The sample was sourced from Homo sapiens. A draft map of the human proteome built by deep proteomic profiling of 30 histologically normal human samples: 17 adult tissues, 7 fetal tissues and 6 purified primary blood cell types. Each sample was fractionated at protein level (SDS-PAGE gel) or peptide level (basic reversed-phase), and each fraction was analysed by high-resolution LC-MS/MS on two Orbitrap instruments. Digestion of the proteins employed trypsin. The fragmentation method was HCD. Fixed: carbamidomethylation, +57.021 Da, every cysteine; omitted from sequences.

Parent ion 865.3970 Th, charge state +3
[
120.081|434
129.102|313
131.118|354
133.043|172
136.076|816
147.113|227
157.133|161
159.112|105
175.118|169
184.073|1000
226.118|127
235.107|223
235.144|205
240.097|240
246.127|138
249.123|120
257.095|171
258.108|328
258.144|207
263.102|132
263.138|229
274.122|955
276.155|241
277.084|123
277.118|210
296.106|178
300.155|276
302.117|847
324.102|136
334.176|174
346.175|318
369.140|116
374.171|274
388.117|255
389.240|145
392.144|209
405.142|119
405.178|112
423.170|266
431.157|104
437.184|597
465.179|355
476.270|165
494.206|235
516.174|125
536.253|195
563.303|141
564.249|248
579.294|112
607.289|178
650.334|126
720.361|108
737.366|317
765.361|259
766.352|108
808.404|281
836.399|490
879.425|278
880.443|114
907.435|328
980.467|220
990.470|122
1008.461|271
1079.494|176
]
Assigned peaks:
mz,ion
147.11,y_1
276.16,y_2
389.24,y_3
476.27,y_4
563.30,y_5
650.33,y_6
737.37,y_7
808.40,y_8
274.12,b_2
437.18,b_3
536.25,b_4
607.29,b_5
129.10,y_1-H2O
258.14,y_2-H2O
246.13,a_2
579.29,a_5
300.16,int ALD
334.18,int YVA
392.14,int DFE
405.14,int QEM[Oxidation]
405.18,int FEQ
423.17,int CYV
494.21,int CYVA
120.08,imm(F)
133.04,imm(C(cam))
136.08,imm(Y)
Shortlist: {"LCYVALDFEQEM[Oxidation]ATVASSSSLEK": "90%"}
Modifications: oxidation on M12 | Monoisotopic mass: 2593.1928 Da | Mass error: -9.1 ppm | Explained intensity: 43% | Bonds covered: 12 of 22 | Source protein: POTE ankyrin domain family member F (POTEF, A5A3E0) | Position in protein: 916-938 | Species: Homo sapiens | Measured neutral mass: 2593.169 Da | Residues the ladder does not order: L1-C2, L6-V15